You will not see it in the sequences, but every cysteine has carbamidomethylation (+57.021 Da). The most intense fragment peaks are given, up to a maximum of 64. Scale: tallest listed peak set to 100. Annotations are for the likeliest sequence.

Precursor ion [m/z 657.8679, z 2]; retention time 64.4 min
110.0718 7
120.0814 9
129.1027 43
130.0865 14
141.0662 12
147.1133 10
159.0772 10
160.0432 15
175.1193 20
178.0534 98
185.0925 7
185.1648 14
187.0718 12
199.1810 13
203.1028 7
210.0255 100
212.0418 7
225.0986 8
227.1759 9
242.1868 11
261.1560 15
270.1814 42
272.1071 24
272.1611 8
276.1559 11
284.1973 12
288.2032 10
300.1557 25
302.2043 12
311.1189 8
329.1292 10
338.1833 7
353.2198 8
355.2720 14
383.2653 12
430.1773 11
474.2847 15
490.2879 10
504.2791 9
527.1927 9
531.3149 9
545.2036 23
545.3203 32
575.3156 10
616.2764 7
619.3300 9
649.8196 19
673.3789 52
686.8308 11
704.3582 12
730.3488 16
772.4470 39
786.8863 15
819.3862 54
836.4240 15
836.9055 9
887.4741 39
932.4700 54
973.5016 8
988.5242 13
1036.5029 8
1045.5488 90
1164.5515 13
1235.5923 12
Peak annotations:
147.11 → y1
261.16 → y2
504.28 → y5
575.32 → y6
704.36 → y7
819.39 → y8
932.47 → y9
1045.55 → y10
270.18 → b3
383.27 → b4
130.09 → y1-NH3
129.10 → a2
242.19 → a3
355.27 → a4
284.20 → GIL internal
Sequences that fit:
1. VGILLDEASGVNK, 0.99
Modifications: none
Molecular formula: C57H99N15O20
Mass error: +1.6 ppm
Cleavages seen: 8 of 12
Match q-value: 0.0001
Protein: Exosome complex component 10 (EXOSC10, Q01780)
Location: 124-136
Species: Homo sapiens
Observed mass: 1313.721 Da
Likely interfering peptide: ADLVISHAGAGSCLETLEK, 3+, precursor 657.67. Ions: b2 187.07, y2 276.16, b3 300.16, y4 490.29, y5 619.33, y9 1036.50, y11 1164.55, y12 1235.59

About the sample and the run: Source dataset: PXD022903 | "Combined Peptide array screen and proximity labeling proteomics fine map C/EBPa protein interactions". organism=Homo sapiens. Experimental condition: strain: NB4; material: cells; extract: neutravidin pulldown of biotinylated proteins; method: BioID, label-free DDA, Q Exactive HF-X. Proteolytic enzyme: trypsin. Fragmentation type: HCD.